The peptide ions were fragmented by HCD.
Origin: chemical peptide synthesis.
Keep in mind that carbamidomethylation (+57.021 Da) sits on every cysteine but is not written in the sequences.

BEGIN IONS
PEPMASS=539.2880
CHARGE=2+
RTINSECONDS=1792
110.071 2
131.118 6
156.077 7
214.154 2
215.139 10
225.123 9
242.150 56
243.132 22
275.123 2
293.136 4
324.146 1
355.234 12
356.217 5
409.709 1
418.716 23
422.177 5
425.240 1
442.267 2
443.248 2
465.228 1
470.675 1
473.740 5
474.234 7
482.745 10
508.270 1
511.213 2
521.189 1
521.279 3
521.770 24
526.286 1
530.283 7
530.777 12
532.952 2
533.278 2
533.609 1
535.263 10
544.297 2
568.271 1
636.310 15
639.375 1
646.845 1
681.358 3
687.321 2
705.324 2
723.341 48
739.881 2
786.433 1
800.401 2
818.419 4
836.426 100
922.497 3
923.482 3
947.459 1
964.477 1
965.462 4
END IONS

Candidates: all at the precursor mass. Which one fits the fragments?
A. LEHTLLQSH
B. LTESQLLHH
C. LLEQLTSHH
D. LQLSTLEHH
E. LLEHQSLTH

The answer is LQLSTLEHH, option D. Match counts for b and y ions: 5 for A, 6 for B, 6 for C, 14 for D and 5 for E.

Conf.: near certain, 99%
Marked peaks:
  836.426 y7
  242.150 b2
  723.341 y6
  418.716 y7++
  243.132 LE internal
  636.310 y5
  530.777 precursor-NH3++
  355.234 b3
  482.745 y8++
  215.139 TL internal
  535.263 y4
  225.123 b2-NH3
  474.234 y8-NH3++
  530.283 precursor-H2O++
  156.077 y1
  422.177 y3
  473.740 y8-H2O++
  293.136 y2
  818.419 y7-H2O
  922.497 b8
  214.154 a2
  442.267 b4
  110.071 H immonium
  275.123 y2-H2O
  409.709 y7-H2O++
  425.240 b4-NH3
  947.459 y8-NH3
  526.286 b5-NH3
  639.375 b6-NH3
  964.477 y8